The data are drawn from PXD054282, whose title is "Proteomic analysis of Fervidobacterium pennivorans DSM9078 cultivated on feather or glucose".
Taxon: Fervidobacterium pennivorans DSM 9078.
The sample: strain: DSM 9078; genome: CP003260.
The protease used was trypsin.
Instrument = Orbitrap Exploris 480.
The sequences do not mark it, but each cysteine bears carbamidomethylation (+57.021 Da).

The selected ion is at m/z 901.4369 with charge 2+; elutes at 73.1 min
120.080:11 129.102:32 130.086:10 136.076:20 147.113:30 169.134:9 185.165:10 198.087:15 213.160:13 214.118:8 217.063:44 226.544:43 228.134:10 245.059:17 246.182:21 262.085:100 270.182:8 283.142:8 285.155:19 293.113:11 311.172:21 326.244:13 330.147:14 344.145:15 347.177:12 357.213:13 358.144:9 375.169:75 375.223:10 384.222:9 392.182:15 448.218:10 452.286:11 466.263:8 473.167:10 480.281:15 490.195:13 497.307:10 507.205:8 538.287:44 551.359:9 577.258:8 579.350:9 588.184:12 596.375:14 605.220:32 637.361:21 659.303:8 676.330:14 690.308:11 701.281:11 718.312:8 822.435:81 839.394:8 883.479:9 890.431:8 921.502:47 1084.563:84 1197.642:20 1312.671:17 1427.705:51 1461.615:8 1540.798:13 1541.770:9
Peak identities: b2 = 262.085; y9 = 1084.563; y7 = 822.435; b3 = 375.169; y12 = 1427.705; y8 = 921.502; y4 = 538.287; y1-H2O = 129.102; b5 = 605.220; y1 = 147.113; y2 = 246.182; b3-CH4SO = 311.172; y5 = 637.361; immonium Y = 136.076; y10 = 1197.642; internal VGQ = 285.155; y11 = 1312.671; b2-NH3 = 245.059; b2-CH4SO = 198.087; internal DIY = 392.182; internal IDD = 344.145; b4 = 490.195; y3-H2O = 357.213; y13 = 1540.798; a3 = 347.177; internal YE = 293.113; a6 = 690.308; b6-NH3 = 701.281; y1-NH3 = 130.086; internal YVGQ = 448.218; y3 = 375.223; b4-NH3 = 473.167; internal NI = 228.134; b3-NH3 = 358.144; internal VGQV = 384.222; b6 = 718.312; internal DDIY = 507.205
Potential peptides:
- M(ox)NIDDIYVGQVYEVK, 0.99
Theoretical neutral mass: 1800.8604 Da | Error: -0.6 ppm | Share of listed intensity explained: 73% | Bond coverage: 12 of 14 | Source protein: Acyl dehydratase (Ferpe_0542, H9UAY7) | Organism: Fervidobacterium pennivorans | Neutral mass: 1800.859 Da